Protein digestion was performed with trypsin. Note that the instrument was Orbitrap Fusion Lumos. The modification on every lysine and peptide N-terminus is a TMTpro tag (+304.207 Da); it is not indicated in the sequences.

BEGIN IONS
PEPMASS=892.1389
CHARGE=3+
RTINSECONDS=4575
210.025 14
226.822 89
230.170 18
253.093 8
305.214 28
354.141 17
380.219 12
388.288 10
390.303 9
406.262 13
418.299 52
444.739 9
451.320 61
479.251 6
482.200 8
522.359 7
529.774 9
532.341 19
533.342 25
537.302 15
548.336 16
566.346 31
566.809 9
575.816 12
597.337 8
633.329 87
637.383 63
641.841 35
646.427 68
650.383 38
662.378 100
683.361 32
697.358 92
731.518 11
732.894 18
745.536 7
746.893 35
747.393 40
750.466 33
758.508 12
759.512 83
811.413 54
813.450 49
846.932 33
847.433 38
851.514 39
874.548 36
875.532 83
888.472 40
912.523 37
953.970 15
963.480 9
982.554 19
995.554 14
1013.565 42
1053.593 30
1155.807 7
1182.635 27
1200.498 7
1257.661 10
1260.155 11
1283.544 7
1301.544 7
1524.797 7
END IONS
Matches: {"TMIYVTHDQVEAMTLADK": "high"}
Chemical formula: C105[13C]14H194N24[15N]4O36S2; Calculated mass: 2673.4003 Da; Precursor mass error: -2.0 ppm; Matched intensity: 54%; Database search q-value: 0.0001; Neutral mass: 2673.395 Da
Annotation:
697.358 b9++
633.329 b8++
637.383 y3+
451.320 y1+
811.413 b11++
813.450 b4+
1013.565 b6+
747.393 b10++ isotope
851.514 y5+
650.383 b3+
847.433 b12++ isotope
912.523 b5+
746.893 b10++
846.932 b12++
750.466 y4+
566.346 y2+
1053.593 y7+
305.214 intact tag
1182.635 y8+
982.554 y6+
354.141 int. THD
548.336 y2-H2O+
953.970 b14-H2O++
537.302 b2+
995.554 b6-H2O+
406.262 b1+
575.816 b7++
566.809 b7-H2O++
482.200 int. THDQ
253.093 int. HD
1524.797 y11+